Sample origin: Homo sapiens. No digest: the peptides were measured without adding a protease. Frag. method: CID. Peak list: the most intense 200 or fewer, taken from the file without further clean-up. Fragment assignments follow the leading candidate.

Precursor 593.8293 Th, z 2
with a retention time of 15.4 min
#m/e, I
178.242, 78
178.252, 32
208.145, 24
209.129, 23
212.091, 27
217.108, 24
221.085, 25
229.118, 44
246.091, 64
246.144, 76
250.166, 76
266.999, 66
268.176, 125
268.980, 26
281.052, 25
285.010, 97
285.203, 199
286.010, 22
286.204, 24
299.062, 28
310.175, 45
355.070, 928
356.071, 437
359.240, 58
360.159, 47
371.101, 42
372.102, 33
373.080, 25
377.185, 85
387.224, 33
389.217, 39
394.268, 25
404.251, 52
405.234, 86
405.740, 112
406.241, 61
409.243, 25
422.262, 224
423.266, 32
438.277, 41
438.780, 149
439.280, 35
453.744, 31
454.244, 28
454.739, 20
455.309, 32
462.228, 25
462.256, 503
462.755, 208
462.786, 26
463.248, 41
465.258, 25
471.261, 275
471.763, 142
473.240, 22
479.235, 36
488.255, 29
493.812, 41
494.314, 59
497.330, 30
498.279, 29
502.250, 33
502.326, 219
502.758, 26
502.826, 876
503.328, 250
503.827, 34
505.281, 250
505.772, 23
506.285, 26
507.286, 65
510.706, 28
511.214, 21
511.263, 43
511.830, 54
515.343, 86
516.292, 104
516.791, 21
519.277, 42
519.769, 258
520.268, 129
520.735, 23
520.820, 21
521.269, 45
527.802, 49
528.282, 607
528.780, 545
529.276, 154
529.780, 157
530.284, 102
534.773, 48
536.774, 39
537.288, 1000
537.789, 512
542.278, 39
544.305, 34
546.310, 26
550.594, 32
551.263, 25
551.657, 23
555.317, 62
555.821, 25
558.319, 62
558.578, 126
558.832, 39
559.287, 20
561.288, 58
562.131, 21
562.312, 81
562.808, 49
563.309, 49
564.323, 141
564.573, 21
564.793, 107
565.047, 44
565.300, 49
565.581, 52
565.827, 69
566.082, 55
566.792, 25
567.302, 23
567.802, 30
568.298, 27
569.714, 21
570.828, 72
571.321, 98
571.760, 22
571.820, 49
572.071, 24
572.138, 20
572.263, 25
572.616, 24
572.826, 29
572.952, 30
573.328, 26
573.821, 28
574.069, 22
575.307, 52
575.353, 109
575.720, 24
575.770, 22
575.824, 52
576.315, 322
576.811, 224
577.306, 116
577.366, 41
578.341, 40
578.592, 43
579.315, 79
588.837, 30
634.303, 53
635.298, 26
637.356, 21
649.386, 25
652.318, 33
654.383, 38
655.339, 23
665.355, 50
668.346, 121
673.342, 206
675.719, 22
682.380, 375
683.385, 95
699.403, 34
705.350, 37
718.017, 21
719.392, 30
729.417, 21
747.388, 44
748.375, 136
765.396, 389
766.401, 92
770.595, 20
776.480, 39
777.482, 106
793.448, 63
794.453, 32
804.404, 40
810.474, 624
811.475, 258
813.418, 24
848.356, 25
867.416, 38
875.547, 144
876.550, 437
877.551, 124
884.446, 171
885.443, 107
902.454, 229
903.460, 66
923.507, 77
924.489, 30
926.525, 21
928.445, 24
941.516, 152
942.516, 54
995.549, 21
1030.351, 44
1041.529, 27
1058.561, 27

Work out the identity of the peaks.
246.144 is y(2) +NL, 377.185 is y(3) +M, 505.281 is y(4) +K, 668.346 is y(5) +Y, 765.396 is y(6) +P, 902.454 is y(7) +H, 1058.561 is y(8) +R, 285.203 is b(2) +KR, 422.262 is b(3) +H, 682.380 is b(5) +PY, 810.474 is b(6) +K, 405.740 is b(6)^2, 941.516 is b(7) +M, 471.261 is b(7)^2, 528.282 is b(8)^2 +N, 229.118 is y(2)-NH3, 360.159 is y(3)-NH3, 488.255 is y(4)-NH3, 748.375 is y(6)-NH3, 1041.529 is y(8)-NH3, 268.176 is b(2)-NH3, 404.251 is b(3)-H2O, 405.234 is b(3)-NH3, 665.355 is b(5)-NH3, 793.448 is b(6)-NH3, 923.507 is b(7)-H2O, 924.489 is b(7)-NH3, 462.256 is b(7)-H2O^2, 519.277 is b(8)-H2O^2, 519.769 is b(8)-NH3^2, 394.268 is a(3), 654.383 is a(5), 389.217 is int PYK, 634.303 is int PYKMN, 286.204 is b(2) M+1, 406.241 is b(6)^2 M+1, 423.266 is b(3) M+1, 462.755 is b(7)-H2O^2 M+1, 471.763 is b(7)^2 M+1, 506.285 is y(4) M+1, 520.268 is b(8)-NH3^2 M+1, 528.780 is b(8)^2 M+1, 529.276 is b(8)^2 M+2, 529.780 is b(8)^2 M+3, 683.385 is b(5) M+1, 766.401 is y(6) M+1, 794.453 is b(6)-NH3 M+1, 811.475 is b(6) M+1, 903.460 is y(7) M+1, 942.516 is b(7) M+1

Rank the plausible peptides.
1) KRHPYKMNL (0.99)

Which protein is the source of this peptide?
PDZ and LIM domain protein 1 (PDLIM1, O00151), residues 98 to 106.

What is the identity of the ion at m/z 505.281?
You are looking at y(4) at m/z 505.281, which corresponds to the last 4 residues (KMNL), charge 1+.

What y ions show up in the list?
y2, y3, y4, y5, y6, y7 and y8.